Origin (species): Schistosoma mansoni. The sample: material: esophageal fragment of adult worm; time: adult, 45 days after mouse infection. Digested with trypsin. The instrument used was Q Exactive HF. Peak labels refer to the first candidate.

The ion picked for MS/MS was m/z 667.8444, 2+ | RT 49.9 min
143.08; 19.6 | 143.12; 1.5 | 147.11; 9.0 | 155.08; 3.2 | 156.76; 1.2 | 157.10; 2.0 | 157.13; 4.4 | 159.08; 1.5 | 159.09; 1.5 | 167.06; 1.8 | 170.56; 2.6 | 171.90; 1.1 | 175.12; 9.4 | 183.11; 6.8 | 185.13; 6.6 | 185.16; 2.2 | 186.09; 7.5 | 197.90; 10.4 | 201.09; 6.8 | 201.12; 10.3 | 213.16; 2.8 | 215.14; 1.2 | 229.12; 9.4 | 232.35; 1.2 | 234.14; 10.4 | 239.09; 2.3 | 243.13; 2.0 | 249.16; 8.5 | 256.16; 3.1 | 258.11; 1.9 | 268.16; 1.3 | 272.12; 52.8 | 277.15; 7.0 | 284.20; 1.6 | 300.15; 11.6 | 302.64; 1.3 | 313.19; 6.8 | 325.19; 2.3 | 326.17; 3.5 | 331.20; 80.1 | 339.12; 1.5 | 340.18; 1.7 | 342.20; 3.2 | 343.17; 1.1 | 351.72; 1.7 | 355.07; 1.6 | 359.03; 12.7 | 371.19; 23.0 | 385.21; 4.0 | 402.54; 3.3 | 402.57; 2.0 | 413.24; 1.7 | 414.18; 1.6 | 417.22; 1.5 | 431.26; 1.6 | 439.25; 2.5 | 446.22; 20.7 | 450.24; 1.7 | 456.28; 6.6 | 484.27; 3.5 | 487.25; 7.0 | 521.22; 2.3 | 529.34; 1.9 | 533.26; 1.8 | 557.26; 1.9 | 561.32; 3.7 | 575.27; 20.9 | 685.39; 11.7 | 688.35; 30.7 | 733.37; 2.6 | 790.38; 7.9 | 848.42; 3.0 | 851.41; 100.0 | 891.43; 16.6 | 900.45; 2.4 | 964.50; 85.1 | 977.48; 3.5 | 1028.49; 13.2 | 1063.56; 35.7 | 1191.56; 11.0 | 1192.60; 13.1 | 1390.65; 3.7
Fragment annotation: y1 147.11; int. VL-CO 185.16; int. AE 201.09; int. EV-CO 201.12; int. VL 213.16; int. LE-CO 215.14; int. EV 229.12; y2 234.14; int. LE 243.13; int. LY-CO 249.16; b3 272.12; int. LY 277.15; int. AEV 300.15; y3-H2O 313.19; y3 331.20; int. EVL 342.20; b4 371.19; int. AEVL 413.24; y4 446.22; a5 456.28; b5 484.27; int. YLED 521.22; y5-H2O 557.26; y5 575.27; y6 688.35; y7 851.41; y8 964.50; y9 1063.56; y10 1192.60
Suggested sequence: AAEVLYLEDPSK, firm, 99%
PTMs: none
Formula: C60H95N13O21
Intensity explained: 71%
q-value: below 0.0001
Protein: Signal recognition particle 9 kDa protein (A0A5K4FD68)
Neutral mass: 1333.674 Da
Order not shown by the fragments: none